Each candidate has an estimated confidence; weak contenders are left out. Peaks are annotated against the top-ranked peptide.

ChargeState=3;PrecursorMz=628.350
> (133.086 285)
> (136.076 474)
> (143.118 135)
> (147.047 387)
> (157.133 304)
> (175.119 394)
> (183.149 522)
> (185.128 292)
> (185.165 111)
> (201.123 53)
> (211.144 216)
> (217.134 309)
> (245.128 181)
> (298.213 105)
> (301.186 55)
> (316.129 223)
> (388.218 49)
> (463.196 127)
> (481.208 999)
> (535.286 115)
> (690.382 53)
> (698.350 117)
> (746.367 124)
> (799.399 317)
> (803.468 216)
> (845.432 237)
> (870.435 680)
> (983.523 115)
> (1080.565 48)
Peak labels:
- 301.19: y3
- 388.22: y4
- 535.29: y5
- 698.35: y6
- 799.40: y7
- 870.44: y8
- 983.52: y9
- 1080.57: y10
- 690.38: b6
- 803.47: b7
- 136.08: imm Y
Call: YKEIVGLPLATYFSGPK (confident)
Modified residues: none; Matched intensity: 31%; Backbone bonds with an ion: 9 of 16; Measured neutral mass: 1882.028 Da; Stretches of unproven order: Y1-G6, G15-K17

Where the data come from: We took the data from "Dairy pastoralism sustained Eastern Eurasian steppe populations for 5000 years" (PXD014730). Ancient dental calculus from individuals at archaeological sites in the Eastern Eurasian steppe was analysed by shotgun proteomics to detect dietary milk proteins. The aim was to date the onset of ruminant and horse dairying across about 5000 years. Experimental condition: organism: Homo sapiens (ancient); material: dental calculus; extract: demineralized, SP3 protein extraction. Proteins were subjected to digestion with trypsin. The mass spectrometer used for acquisition was Q Exactive.